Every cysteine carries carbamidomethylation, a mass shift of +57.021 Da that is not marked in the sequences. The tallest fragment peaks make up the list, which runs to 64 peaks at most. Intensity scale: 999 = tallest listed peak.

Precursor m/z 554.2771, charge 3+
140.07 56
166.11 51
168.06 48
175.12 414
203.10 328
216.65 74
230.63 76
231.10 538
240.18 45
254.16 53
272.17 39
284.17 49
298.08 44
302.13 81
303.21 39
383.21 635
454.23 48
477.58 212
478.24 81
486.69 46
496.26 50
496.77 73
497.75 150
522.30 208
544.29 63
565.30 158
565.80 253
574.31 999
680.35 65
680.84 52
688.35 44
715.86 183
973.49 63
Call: TEAPDPRPAHEERR
Probability: 90%
Molecular formula: C68H109N25O24
Monoisotopic mass: 1659.8077 Da
Precursor mass error: +1.0 ppm
Intensity explained: 65%
Bonds covered: 6 of 13
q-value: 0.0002
Organism: Frankia alni
Fragment annotation:
ion	m/z
y1	175.12
y2++	166.11
y3++	230.63
y9++	574.31
y11++	680.35
y12++	715.86
y12+++	477.58
b2	231.10
b3	302.13
y9-H2O++	565.30
y9-NH3++	565.80
a2	203.10
internal-PR	254.16
internal-PRPAHE	688.35

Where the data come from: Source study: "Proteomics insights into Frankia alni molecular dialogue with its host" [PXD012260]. Sample source (organism): Frankia alni ACN14a. Conditions of this sample: strain: ACN14a. The sample was digested using trypsin. Instrument of acquisition: Q Exactive.